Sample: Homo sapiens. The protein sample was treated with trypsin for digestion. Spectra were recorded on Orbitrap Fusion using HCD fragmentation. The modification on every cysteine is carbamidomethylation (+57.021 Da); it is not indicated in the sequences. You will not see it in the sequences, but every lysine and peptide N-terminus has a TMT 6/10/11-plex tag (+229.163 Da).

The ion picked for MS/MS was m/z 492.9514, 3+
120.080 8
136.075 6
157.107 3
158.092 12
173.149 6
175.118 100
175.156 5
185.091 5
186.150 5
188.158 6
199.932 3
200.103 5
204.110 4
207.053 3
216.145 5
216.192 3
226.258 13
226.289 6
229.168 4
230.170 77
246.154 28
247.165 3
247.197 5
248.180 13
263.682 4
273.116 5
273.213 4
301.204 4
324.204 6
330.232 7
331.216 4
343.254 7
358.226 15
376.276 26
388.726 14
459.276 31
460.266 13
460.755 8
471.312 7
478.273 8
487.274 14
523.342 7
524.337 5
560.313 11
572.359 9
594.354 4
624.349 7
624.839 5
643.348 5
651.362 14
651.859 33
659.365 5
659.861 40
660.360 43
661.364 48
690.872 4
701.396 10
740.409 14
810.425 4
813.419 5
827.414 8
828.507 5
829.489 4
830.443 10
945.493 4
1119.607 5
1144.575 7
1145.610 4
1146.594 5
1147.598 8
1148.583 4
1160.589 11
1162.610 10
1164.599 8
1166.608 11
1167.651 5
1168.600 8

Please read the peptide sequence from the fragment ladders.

The precursor at m/z 492.9514 with charge 3+ has a neutral mass of 1475.832 Da.

b ions, from the N-terminus, starting at a proton (1.007):
b1 358.226: +357.219 = Q with the terminal +229.16
b2 459.276: +101.050 = T
b3 572.359: +113.083 = L/I
b4 701.396: +129.037 = E
b5 830.443: +129.047 = E
Subtract the last b ion from the whole peptide (MH+, less water): 628.39 = a gap, not read here

Result: QTLEE[gap 628.39], incomplete where a mass is shown. I and L are not distinguished.

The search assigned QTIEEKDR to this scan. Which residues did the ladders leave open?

K[TMT6plex]DR weighs 628.386, for the gap of 628.39.
Its calculated mass is 1475.835 Da, and the precursor gives 1475.832.

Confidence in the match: 99%
Ion assignments: {"157.107": "y1-H2O", "158.092": "y1-NH3", "175.118": "y1", "230.170": "whole tag", "273.116": "y2-NH3", "324.204": "y3 2+", "330.232": "a1", "358.226": "b1", "388.726": "y4 2+", "459.276": "b2", "487.274": "precursor-NH3 3+", "560.313": "y7 2+", "572.359": "b3", "594.354": "b6 2+", "643.348": "b7-NH3 2+", "651.859": "b7 2+", "701.396": "b4", "813.419": "b5-NH3", "830.443": "b5", "1119.607": "y7"}